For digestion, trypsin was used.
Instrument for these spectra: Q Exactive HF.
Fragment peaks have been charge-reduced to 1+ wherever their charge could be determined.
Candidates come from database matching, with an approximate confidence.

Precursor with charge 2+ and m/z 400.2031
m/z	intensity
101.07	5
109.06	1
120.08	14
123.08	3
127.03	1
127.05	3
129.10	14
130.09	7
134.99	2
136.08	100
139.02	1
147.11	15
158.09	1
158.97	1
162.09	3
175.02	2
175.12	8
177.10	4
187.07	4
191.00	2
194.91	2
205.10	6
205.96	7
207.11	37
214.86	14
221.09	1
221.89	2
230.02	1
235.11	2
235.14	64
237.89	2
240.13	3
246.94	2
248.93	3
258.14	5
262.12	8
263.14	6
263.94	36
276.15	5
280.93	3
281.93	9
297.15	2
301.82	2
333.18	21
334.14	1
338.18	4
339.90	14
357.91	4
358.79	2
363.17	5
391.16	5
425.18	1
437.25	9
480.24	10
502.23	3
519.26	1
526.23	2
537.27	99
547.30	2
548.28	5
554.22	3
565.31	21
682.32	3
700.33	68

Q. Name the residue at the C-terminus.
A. Lysine (K).

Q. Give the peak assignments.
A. 120.08: imm F, 129.10: y1-H2O, 130.09: y1-NH3, 136.08: imm Y, 147.11: y1, 177.10: int(GF-CO), 187.07: int(GE), 205.10: int(GF), 221.09: int(YG), 235.14: a2, 258.14: y2-H2O, 262.12: int(GFG), 263.14: b2, 276.15: y2, 333.18: y3, 334.14: int(FGE), 391.16: int(GFGE), 425.18: int(YGFG), 480.24: y4, 519.26: y5-H2O, 537.27: y5, 682.32: y6-H2O, 700.33: y6

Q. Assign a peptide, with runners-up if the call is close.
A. VYGFGEK (99%)